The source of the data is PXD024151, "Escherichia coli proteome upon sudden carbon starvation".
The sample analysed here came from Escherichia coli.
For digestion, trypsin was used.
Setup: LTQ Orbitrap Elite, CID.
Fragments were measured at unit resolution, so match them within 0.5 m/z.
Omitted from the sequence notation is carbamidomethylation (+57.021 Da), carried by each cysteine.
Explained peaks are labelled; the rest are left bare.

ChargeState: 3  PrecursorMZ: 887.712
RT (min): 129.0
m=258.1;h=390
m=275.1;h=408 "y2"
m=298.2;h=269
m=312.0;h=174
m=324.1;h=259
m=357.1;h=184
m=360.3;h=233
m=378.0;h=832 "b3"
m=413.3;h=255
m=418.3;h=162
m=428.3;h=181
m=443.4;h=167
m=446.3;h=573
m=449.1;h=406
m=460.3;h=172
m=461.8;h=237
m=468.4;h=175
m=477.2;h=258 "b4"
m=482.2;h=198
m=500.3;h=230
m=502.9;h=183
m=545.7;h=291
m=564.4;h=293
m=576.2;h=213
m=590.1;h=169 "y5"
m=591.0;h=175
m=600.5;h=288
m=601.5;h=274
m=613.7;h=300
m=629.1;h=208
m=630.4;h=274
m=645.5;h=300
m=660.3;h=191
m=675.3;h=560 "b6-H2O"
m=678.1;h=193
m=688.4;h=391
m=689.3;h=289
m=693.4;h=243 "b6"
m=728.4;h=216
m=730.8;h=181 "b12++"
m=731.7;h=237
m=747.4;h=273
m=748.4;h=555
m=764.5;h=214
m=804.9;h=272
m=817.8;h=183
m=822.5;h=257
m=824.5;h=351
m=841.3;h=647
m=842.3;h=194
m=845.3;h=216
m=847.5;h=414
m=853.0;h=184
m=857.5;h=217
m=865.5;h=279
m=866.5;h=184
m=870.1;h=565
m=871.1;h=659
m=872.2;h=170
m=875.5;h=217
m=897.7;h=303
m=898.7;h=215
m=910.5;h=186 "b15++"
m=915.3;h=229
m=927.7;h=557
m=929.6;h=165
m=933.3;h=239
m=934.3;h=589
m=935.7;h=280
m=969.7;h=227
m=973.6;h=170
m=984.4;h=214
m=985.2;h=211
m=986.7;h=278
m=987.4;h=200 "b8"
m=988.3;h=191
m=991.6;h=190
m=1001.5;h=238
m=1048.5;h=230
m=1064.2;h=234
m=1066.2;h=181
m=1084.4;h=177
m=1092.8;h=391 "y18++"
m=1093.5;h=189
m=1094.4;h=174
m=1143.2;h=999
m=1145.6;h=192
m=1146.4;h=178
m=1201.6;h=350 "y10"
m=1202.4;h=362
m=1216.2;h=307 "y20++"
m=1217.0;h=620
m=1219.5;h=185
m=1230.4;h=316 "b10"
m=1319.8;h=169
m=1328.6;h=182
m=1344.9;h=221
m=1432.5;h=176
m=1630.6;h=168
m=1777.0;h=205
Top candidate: MVM(+15.99)VSEFFNEDDPDFDHSLDQK 75%; M(+15.99)VMVSEFFNEDDPDFDHSLDQK 25%
Taxon: Escherichia coli